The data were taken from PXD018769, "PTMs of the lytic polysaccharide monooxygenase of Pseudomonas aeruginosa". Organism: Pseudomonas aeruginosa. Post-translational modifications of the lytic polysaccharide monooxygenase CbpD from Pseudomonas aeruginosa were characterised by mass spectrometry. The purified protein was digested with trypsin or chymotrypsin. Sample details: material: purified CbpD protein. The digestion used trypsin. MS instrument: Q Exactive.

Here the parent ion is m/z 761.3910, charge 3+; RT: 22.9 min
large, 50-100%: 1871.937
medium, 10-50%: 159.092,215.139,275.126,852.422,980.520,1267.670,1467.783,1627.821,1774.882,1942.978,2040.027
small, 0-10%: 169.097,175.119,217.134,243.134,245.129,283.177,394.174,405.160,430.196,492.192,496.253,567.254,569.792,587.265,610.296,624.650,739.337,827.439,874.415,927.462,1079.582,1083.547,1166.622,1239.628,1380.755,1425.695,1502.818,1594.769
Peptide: LEPAPFC[+57.0215]SITSVKLENGTYR (confident)
Mods: carbamidomethylation on C7
Molecular formula: C101H160N26O32S
Precursor error: +4.3 ppm
Intensity explained: 81%
Bonds covered: 16 of 19
Neutral mass: 2281.151 Da
Termini: one end was not made by the enzyme
Fragment matches: y1 at 175.119; y4 at 496.253; y5 at 610.296; y6 at 739.337; y7 at 852.422; y8 at 980.520; y9 at 1079.582; y10 at 1166.622; y11 at 1267.670; y12 at 1380.755; y13 at 1467.783; y14 at 1627.821; y15 at 1774.882; y16 at 1871.937; y17 at 1942.978; y18 at 2040.027; b2 at 243.134; y16-18^2+ at 927.462; a2 at 215.139; internal PA at 169.097; internal PF-28 at 217.134; internal PF at 245.129; internal PFC[+57.0215] at 405.160; internal PFC[+57.0215]S at 492.192